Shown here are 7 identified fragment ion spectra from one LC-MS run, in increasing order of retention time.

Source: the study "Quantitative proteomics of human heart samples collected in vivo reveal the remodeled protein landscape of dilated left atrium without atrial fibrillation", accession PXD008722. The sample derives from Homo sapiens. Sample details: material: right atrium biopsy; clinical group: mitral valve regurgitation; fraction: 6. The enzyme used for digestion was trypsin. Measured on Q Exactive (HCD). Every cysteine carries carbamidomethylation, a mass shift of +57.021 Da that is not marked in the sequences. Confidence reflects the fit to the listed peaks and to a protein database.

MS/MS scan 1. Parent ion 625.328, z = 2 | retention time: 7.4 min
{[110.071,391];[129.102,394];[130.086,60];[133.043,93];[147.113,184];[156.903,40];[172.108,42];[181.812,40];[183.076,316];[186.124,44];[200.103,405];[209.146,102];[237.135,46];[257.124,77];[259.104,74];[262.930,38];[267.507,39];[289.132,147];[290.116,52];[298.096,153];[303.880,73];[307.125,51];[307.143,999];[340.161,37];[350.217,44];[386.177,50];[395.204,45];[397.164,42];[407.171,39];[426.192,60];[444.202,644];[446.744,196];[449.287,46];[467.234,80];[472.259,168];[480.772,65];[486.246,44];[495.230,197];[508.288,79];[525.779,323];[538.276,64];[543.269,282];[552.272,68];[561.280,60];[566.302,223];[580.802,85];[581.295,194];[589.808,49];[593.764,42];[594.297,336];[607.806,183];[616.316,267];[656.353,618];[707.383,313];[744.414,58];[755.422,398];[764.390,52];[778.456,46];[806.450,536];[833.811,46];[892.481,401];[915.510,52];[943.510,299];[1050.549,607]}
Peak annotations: 147.113 is y(1) | 307.143 is y(2) | 444.202 is y(3) | 543.269 is y(4) | 656.353 is y(5) | 755.422 is y(6) | 892.481 is y(7) | 446.744 is y(7)^2 | 1050.549 is y(9) | 525.779 is y(9)^2 | 589.808 is y(10)^2 | 200.103 is b(2) | 257.124 is b(3) | 495.230 is b(5) | 594.297 is b(6) | 707.383 is b(7) | 806.450 is b(8) | 943.510 is b(9) | 472.259 is b(9)^2 | 552.272 is b(10)^2 | 129.102 is y(1)-H2O | 130.086 is y(1)-NH3 | 289.132 is y(2)-H2O | 290.116 is y(2)-NH3 | 426.192 is y(3)-H2O | 580.802 is y(10)-H2O^2 | 581.295 is y(10)-NH3^2 | 183.076 is b(2)-NH3 | 340.161 is b(4)-H2O | 172.108 is a(2) | 467.234 is a(5) | 566.302 is a(6) | 778.456 is a(8) | 915.510 is a(9) | 616.316 is prec-H2O^2 | 237.135 is internal HV | 298.096 is internal HC | 350.217 is internal HVL | 395.204 is internal GTHV | 397.164 is internal VHC | 449.287 is internal HVLV | 110.071 is immonium H | 133.043 is immonium C(cam)
Best match: AQGTHVLVHCK
Chance of being right: 99%
Explained intensity: 89%; Order not fixed by the main ion series: none

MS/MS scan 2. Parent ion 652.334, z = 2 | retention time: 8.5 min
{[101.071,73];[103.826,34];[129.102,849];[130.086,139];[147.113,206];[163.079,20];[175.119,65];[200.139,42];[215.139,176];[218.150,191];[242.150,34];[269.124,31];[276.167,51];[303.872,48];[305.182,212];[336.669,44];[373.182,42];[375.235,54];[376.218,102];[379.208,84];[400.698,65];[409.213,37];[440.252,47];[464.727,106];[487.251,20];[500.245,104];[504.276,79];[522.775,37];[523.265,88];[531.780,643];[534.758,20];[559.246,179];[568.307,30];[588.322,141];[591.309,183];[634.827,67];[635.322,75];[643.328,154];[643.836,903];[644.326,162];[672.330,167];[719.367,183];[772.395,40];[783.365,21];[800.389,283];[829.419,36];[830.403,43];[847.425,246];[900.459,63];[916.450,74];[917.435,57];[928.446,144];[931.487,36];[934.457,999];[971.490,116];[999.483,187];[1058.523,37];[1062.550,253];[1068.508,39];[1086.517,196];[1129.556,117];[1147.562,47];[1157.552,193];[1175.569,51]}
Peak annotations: 147.113 is y(1) | 218.150 is y(2) | 305.182 is y(3) | 376.218 is y(4) | 504.276 is y(5) | 931.487 is y(9) | 1147.562 is y(11) | 373.182 is b(3) | 559.246 is b(5) | 672.330 is b(6) | 336.669 is b(6)^2 | 800.389 is b(7) | 400.698 is b(7)^2 | 928.446 is b(8) | 464.727 is b(8)^2 | 999.483 is b(9) | 500.245 is b(9)^2 | 1086.517 is b(10) | 1157.552 is b(11) | 129.102 is y(1)-H2O | 130.086 is y(1)-NH3 | 200.139 is y(2)-H2O | 487.251 is y(5)-NH3 | 1129.556 is y(11)-H2O | 783.365 is b(7)-NH3 | 1068.508 is b(10)-H2O | 534.758 is b(10)-H2O^2 | 772.395 is a(7) | 971.490 is a(9) | 1058.523 is a(10) | 643.328 is prec-H2O^2 | 101.071 is immonium Q
Best match: RSEGELQQASAK
Chance of being right: 99%
Explained intensity: 46%; Order not fixed by the main ion series: S2-E3, G4-E5

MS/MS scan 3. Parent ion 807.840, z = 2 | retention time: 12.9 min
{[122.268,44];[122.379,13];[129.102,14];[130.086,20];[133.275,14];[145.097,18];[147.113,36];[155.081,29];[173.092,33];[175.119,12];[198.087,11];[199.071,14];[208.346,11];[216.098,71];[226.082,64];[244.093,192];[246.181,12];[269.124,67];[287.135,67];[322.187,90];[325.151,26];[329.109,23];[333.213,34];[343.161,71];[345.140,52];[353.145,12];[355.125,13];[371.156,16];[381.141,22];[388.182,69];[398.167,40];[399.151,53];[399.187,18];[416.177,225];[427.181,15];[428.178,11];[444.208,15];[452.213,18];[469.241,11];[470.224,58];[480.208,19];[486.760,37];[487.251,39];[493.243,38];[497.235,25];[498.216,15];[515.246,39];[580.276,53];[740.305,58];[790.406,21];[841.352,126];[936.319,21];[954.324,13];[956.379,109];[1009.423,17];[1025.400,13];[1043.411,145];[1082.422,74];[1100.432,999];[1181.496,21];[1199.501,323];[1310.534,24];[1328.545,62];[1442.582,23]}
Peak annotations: 147.113 is y(1) | 246.181 is y(2) | 333.213 is y(3) | 493.243 is y(4) | 580.276 is y(5) | 740.305 is y(6) | 841.352 is y(7) | 956.379 is y(8) | 1043.411 is y(9) | 1100.432 is y(10) | 1199.501 is y(11) | 1328.545 is y(12) | 1442.582 is y(13) | 173.092 is b(2) | 287.135 is b(3) | 416.177 is b(4) | 515.246 is b(5) | 129.102 is y(1)-H2O | 130.086 is y(1)-NH3 | 1025.400 is y(9)-H2O | 1082.422 is y(10)-H2O | 1181.496 is y(11)-H2O | 1310.534 is y(12)-H2O | 155.081 is b(2)-H2O | 269.124 is b(3)-H2O | 398.167 is b(4)-H2O | 399.151 is b(4)-NH3 | 497.235 is b(5)-H2O | 498.216 is b(5)-NH3 | 145.097 is a(2) | 388.182 is a(4) | 487.251 is a(5) | 198.087 is internal TN-H2O | 216.098 is internal TN | 226.082 is internal NE-H2O | 244.093 is internal NE | 325.151 is internal NEV-H2O | 343.161 is internal NEV | 345.140 is internal TNE | 444.208 is internal TNEV
Best match: ATNEVGSDTCSCSVK
Chance of being right: 99%
Explained intensity: 86%; Order not fixed by the main ion series: A1-T2

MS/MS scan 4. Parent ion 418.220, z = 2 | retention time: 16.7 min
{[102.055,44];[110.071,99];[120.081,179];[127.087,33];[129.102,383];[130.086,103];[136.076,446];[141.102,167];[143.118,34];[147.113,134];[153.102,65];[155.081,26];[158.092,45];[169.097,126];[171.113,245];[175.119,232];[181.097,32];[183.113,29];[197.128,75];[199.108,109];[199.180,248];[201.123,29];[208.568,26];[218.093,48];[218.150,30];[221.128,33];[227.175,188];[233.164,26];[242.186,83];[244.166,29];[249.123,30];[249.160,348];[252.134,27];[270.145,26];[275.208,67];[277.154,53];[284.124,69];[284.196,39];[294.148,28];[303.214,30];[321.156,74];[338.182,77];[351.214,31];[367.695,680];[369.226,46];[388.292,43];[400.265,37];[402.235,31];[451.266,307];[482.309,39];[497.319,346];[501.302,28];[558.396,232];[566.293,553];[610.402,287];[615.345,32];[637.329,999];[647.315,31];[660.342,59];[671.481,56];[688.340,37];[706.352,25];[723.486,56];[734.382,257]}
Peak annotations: 175.119 is y(1) | 338.182 is y(2) | 451.266 is y(3) | 566.293 is y(4) | 637.329 is y(5) | 734.382 is y(6) | 367.695 is y(6)^2 | 199.108 is b(2) | 270.145 is b(3) | 158.092 is y(1)-NH3 | 321.156 is y(2)-NH3 | 181.097 is b(2)-H2O | 252.134 is b(3)-H2O | 171.113 is a(2) | 141.102 is internal PA-CO | 169.097 is internal PA | 249.160 is internal IY-CO | 277.154 is internal IY | 284.124 is internal PAD | 136.076 is immonium Y
Best match: TPADIYR
Chance of being right: 99%
Explained intensity: 58%; Order not fixed by the main ion series: none

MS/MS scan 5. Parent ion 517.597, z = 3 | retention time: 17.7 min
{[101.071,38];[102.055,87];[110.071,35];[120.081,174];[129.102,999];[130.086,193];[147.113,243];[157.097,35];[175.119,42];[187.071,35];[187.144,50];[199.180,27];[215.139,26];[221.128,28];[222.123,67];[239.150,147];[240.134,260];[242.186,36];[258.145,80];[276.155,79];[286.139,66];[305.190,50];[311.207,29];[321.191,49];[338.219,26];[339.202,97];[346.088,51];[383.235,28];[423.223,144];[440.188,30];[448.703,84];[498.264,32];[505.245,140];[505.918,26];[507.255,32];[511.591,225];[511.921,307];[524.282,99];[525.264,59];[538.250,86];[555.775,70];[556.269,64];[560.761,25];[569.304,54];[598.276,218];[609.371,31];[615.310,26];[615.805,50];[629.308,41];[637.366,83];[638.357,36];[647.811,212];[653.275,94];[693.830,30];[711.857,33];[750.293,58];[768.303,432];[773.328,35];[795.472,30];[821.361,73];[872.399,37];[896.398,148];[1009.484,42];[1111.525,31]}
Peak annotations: 147.113 is y(1) | 276.155 is y(2) | 423.223 is y(3) | 538.250 is y(4) | 653.275 is y(5) | 768.303 is y(6) | 896.398 is y(7) | 448.703 is y(7)^2 | 1009.484 is y(8) | 505.245 is y(8)^2 | 598.276 is y(10)^2 | 647.811 is y(11)^2 | 711.857 is y(12)^2 | 129.102 is y(1)-H2O | 130.086 is y(1)-NH3 | 258.145 is y(2)-H2O | 750.293 is y(6)-H2O | 440.188 is y(7)-NH3^2 | 560.761 is y(9)-H2O^2 | 239.150 is b(2)-H2O | 240.134 is b(2)-NH3 | 120.081 is b(2)-H2O^2 | 338.219 is b(3)-H2O | 339.202 is b(3)-NH3 | 524.282 is b(5)-H2O | 525.264 is b(5)-NH3 | 637.366 is b(6)-H2O | 383.235 is b(7)-H2O^2 | 498.264 is b(9)-H2O^2 | 1111.525 is b(10)-NH3 | 555.775 is b(10)-H2O^2 | 556.269 is b(10)-NH3^2 | 629.308 is b(11)-H2O^2 | 693.830 is b(12)-H2O^2 | 101.071 is a(1) | 511.591 is prec-H2O^3 | 511.921 is prec-NH3^3 | 157.097 is internal VG | 187.071 is internal GE | 242.186 is internal LK | 286.139 is internal VGE | 346.088 is internal DDD | 102.055 is immonium E
Best match: QKVGELKDDDFEK
Chance of being right: 99%
Explained intensity: 87%; Order not fixed by the main ion series: G4-E5

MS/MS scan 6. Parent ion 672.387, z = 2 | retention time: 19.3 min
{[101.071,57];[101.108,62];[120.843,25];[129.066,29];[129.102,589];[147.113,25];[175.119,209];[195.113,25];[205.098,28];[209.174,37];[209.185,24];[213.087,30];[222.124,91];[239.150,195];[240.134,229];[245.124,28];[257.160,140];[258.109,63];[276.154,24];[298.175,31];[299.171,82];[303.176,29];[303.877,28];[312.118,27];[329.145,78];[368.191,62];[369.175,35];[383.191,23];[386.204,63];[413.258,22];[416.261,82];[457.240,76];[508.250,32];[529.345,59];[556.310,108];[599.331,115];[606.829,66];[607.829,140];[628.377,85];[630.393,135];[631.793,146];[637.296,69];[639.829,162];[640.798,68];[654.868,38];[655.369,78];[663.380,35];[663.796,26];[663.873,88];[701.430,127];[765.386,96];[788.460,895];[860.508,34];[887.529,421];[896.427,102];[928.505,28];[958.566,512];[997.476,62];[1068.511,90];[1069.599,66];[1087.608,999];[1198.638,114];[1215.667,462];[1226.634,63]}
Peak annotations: 175.119 is y(1) | 303.176 is y(2) | 416.261 is y(3) | 529.345 is y(4) | 630.393 is y(5) | 701.430 is y(6) | 788.460 is y(7) | 887.529 is y(8) | 958.566 is y(9) | 1087.608 is y(10) | 1215.667 is y(11) | 257.160 is b(2) | 386.204 is b(3) | 457.240 is b(4) | 556.310 is b(5) | 928.505 is b(9) | 1069.599 is y(10)-H2O | 1198.638 is y(11)-NH3 | 599.331 is y(11)-H2O^2 | 239.150 is b(2)-H2O | 240.134 is b(2)-NH3 | 368.191 is b(3)-H2O | 369.175 is b(3)-NH3 | 101.108 is a(1) | 663.380 is prec-H2O^2 | 663.873 is prec-NH3^2 | 258.109 is internal QE | 329.145 is internal QEA | 101.071 is immonium Q
Best match: KQEAVSATIIQR
Chance of being right: 99%
Explained intensity: 69%; Order not fixed by the main ion series: none
Further peaks fit a co-eluting peptide: EM[Oxidation]ATMKEEFGR [z=2] - 508.250 is y(4) | 637.296 is y(5) | 765.386 is y(6) | 896.427 is y(7) | 997.476 is y(8) | 1068.511 is y(9)

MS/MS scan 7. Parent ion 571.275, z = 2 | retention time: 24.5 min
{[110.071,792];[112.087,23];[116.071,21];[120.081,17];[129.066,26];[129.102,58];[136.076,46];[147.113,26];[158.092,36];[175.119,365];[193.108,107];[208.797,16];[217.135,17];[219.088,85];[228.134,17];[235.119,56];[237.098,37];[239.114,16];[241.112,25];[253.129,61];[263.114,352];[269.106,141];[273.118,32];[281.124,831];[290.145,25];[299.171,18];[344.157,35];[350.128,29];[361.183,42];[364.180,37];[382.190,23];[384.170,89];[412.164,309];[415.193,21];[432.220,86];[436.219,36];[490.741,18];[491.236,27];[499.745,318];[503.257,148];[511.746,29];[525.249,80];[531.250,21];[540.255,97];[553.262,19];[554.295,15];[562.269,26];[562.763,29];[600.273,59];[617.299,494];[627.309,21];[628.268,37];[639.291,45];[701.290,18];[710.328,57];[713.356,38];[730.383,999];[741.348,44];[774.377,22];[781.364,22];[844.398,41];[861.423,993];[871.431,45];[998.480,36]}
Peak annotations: 175.119 is y(1) | 290.145 is y(2) | 361.183 is y(3) | 432.220 is y(4) | 503.257 is y(5) | 617.299 is y(6) | 730.383 is y(7) | 861.423 is y(8) | 998.480 is y(9) | 499.745 is y(9)^2 | 281.124 is b(2) | 412.164 is b(3) | 525.249 is b(4) | 639.291 is b(5) | 710.328 is b(6) | 781.364 is b(7) | 158.092 is y(1)-NH3 | 273.118 is y(2)-NH3 | 344.157 is y(3)-NH3 | 415.193 is y(4)-NH3 | 600.273 is y(6)-NH3 | 713.356 is y(7)-NH3 | 844.398 is y(8)-NH3 | 490.741 is y(9)-H2O^2 | 491.236 is y(9)-NH3^2 | 263.114 is b(2)-H2O | 116.071 is a(1) | 253.129 is a(2) | 384.170 is a(3) | 562.269 is prec-H2O^2 | 562.763 is prec-NH3^2 | 228.134 is internal LN | 241.112 is internal HM-CO | 269.106 is internal HM | 299.171 is internal LNA | 382.190 is internal HML | 110.071 is immonium H | 112.087 is immonium R-NH3
Best match: [Acetyl]-THMLNAAADR
Chance of being right: 99%
Explained intensity: 87%; Order not fixed by the main ion series: none